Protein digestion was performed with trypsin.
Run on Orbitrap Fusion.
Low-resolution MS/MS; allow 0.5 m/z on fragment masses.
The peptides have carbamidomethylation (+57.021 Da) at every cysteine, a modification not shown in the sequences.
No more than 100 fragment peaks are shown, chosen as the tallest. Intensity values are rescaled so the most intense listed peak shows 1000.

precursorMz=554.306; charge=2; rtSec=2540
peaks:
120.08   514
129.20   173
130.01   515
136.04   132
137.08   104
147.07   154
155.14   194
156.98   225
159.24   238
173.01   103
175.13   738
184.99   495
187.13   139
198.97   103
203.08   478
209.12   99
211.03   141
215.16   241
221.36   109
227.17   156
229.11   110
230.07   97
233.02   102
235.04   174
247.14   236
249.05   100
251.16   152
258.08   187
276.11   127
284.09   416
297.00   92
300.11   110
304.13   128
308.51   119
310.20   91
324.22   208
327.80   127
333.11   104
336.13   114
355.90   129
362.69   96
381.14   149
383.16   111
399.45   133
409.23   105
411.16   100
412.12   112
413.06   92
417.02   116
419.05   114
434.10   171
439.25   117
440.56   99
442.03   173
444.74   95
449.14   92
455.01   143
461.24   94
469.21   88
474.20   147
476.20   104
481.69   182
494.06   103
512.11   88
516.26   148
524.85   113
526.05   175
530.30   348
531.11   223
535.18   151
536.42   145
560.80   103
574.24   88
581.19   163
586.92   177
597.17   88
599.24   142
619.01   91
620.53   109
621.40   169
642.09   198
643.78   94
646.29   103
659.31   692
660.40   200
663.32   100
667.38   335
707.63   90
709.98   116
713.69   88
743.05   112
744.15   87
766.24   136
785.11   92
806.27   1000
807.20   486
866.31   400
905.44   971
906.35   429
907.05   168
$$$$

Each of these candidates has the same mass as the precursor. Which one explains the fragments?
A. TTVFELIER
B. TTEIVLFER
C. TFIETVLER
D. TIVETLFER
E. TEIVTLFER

Answer: A

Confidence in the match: near certain
Fragment assignments: 120.08 [imm(F)] | 175.13 [y1 or a2] | 184.99 [b2-H2O] | 203.08 [b2] | 284.09 [b3-H2O] | 304.13 [y2] | 449.14 [b4] | 530.30 [y4] | 659.31 [y5] | 660.40 [y5 13C] | 806.27 [y6] | 807.20 [y6 13C] | 905.44 [y7] | 906.35 [y7 13C]